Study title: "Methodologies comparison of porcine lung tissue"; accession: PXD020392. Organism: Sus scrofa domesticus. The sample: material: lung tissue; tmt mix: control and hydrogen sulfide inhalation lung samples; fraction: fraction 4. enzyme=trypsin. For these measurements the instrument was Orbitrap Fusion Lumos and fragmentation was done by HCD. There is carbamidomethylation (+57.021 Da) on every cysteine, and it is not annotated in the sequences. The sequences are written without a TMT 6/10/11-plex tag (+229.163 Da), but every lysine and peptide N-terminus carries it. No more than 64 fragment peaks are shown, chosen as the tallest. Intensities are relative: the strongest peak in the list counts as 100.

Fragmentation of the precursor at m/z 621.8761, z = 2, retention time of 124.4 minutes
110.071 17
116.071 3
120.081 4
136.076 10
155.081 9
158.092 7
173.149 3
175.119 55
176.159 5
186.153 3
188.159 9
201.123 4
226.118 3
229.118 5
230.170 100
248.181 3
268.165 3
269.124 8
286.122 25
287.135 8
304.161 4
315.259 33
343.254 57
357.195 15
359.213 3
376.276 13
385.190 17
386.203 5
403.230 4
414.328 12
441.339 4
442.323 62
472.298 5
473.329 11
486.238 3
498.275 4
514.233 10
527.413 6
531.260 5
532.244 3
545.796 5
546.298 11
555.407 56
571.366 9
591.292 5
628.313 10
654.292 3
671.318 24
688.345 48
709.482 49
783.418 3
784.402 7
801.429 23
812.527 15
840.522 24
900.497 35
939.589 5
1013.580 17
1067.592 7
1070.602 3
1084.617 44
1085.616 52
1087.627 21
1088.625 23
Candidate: LVLPGMVER
Match confidence: 0.75
Alternative assignments: IVLPGMVER 0.20
Peaks accounted for, assuming the first:
155.081: internal PG
158.092: y1-NH3+
175.119: y1+
201.123: internal VE-CO
229.118: internal VE
230.170: intact tag
268.165: internal LPG
286.122: internal PGM
287.135: y2-NH3+
304.161: y2+
315.259: a1+
343.254: b1+
385.190: internal PGMV
386.203: y3-NH3+
403.230: y3+
414.328: a2+
442.323: b2+
514.233: internal PGMVE
527.413: a3+
555.407: b3+
591.292: y5+
671.318: y6-NH3+
688.345: y6+
709.482: b5+
783.418: y7-H2O+
784.402: y7-NH3+
801.429: y7+
812.527: a6+
840.522: b6+
900.497: y8+
939.589: b7+